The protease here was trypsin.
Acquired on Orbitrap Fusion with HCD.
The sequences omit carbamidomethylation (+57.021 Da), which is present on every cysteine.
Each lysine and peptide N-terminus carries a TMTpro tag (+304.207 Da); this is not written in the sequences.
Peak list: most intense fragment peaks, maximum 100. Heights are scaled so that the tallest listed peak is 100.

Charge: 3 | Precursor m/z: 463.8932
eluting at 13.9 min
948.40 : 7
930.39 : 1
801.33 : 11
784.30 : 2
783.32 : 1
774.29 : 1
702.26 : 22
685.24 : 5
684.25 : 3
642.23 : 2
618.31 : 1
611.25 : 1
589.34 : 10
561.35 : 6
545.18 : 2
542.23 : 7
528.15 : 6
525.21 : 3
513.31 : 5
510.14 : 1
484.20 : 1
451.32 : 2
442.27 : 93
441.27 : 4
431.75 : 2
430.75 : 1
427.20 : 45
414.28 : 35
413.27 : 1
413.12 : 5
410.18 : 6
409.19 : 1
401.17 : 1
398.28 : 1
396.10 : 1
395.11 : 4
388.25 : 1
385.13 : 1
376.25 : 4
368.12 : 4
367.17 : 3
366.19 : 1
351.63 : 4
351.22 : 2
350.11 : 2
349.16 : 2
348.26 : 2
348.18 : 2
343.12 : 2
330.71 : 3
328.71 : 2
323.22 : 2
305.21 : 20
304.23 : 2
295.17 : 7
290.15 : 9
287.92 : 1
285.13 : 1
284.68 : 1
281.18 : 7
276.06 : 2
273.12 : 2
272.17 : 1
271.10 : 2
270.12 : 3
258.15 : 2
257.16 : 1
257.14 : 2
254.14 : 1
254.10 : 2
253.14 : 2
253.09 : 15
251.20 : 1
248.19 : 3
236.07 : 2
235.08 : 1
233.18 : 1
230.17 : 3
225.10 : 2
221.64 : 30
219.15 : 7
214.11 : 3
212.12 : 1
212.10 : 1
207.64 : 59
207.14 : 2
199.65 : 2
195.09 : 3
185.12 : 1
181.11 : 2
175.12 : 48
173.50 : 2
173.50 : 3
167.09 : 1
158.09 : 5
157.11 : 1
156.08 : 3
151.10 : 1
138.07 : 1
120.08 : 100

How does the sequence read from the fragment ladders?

The precursor appears at m/z 463.8932 with charge 3+; its neutral mass is 1388.658 Da.

y ladder, starting at 19.018 for water plus a proton, read from the C-terminus:
y1 175.12: +156.10 = R
y2 290.15: +115.03 = D
y3 427.20: +137.05 = H
y4 542.23: +115.03 = D
y5 702.26: +160.03 = C(+57.02)
y6 801.33: +99.07 = V
y7 948.40: +147.07 = F
Last y ion to whole peptide (MH+): 441.27 = H with the terminal +304.21

The b ladder begins at 1.007 (a proton) and is read from the N-terminus:
b1 442.27: +441.26 = H with the terminal +304.21
b2 589.34: +147.07 = F

We match the spectrum to HFVCDHDR, calculated mass 1388.658 Da.

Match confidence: 99%
Annotated peaks:
imm F	120.08
y1-H2O	157.11
y1-NH3	158.09
y1	175.12
y3++	214.11
b1++	221.64
int. DH-CO	225.10
int. DH	253.09
y2-NH3	273.12
int. CD	276.06
y2	290.15
b2++	295.17
tag ion	305.21
y5-NH3++	343.12
y5++	351.63
int. DHD	368.12
y6++	401.17
y3-H2O	409.19
y3-NH3	410.18
int. CDH	413.12
a1	414.28
y3	427.20
b1	442.27
y4-NH3	525.21
int. CDHD	528.15
y4	542.23
a2	561.35
b2	589.34
y5-H2O	684.25
y5-NH3	685.24
y5	702.26
y6-H2O	783.32
y6-NH3	784.30
y6	801.33
y7-H2O	930.39
y7	948.40